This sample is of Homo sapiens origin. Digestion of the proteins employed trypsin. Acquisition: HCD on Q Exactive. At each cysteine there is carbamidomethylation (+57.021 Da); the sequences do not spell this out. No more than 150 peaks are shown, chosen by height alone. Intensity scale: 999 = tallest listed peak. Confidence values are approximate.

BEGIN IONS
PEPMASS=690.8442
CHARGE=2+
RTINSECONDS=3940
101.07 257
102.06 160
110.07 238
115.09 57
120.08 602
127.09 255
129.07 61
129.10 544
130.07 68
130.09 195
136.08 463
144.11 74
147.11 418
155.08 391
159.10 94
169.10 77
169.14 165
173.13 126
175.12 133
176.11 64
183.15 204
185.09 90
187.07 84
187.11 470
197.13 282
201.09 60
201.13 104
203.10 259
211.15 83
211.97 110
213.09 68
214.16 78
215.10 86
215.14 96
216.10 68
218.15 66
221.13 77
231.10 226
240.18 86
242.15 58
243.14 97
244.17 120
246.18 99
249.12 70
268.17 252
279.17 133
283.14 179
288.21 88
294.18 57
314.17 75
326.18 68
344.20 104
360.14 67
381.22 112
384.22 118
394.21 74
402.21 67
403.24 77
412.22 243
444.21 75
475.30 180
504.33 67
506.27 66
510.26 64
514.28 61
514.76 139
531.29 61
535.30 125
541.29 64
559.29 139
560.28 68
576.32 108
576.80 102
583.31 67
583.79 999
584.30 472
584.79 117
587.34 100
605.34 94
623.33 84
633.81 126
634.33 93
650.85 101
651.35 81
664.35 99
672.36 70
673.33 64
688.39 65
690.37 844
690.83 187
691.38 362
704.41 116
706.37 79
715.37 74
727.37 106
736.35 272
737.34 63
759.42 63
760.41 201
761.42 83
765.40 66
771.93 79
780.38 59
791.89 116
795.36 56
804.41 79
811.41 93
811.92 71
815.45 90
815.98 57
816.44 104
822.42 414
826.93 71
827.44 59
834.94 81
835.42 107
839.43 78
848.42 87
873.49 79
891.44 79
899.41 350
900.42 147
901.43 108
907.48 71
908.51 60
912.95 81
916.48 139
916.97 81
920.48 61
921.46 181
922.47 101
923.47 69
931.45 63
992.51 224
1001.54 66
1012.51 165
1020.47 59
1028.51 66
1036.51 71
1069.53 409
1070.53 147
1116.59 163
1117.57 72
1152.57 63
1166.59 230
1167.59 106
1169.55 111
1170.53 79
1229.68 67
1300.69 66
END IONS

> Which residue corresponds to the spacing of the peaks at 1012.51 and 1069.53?
The distance between the peaks is 57.02, which fits the residue mass of glycine (G), 57.02.

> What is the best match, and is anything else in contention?
1. DVPGLYCSGWVK, probability 99%

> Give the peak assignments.
147.11: y1 | 246.18: y2 | 576.32: y5 | 736.35: y6 | 899.41: y7 | 1012.51: y8 | 1069.53: y9 | 1166.59: y10 | 583.79: y10(2+) | 215.10: b2 | 129.10: y1-H2O | 130.09: y1-NH3 | 559.29: y5-NH3 | 187.11: a2 | 268.17: int. PGL | 136.08: Y immonium | 159.10: W immonium | 584.30: y10(2+) 13C | 584.79: y10(2+) 13C2 | 900.42: y7 13C | 901.43: y7 13C2 | 1070.53: y9 13C | 1167.59: y10 13C

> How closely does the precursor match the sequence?
Calculation gives m/z 690.8345, hence an error of +14.1 ppm.